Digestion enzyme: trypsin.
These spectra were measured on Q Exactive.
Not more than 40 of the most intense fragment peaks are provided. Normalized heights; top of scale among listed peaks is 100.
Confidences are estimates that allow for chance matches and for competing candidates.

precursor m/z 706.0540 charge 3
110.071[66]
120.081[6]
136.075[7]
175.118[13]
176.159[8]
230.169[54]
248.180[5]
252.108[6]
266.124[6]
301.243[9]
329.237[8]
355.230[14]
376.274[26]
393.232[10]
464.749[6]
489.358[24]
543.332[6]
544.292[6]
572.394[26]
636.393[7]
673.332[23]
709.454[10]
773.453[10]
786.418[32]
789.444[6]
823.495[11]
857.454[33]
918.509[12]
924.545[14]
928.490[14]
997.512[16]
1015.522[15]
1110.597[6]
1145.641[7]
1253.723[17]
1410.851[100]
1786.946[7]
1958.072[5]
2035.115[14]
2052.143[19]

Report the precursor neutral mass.
2115.140 Da, calculated as (m/z − 1.00728) × 3.

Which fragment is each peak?
y1 at 376.274, y2 at 489.358, y3 at 636.393, y4 at 773.453, b3 at 544.292, b4 at 673.332, b5 at 786.418, b6 at 857.454, b7 at 928.490, b8 at 1015.522, y3-CH4SO at 572.394, y4-CH4SO at 709.454, y5-CH4SO at 823.495, y6-CH4SO at 924.545, b8-H2O at 997.512, b9-H2O at 1110.597, int. NH at 252.108, immonium H at 110.071, whole tag at 230.169

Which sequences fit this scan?
(tmt)-NAEEIAASITNHM(ox)LK(tmt)
P(correct): 99%

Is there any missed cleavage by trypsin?
Missed sites: 0.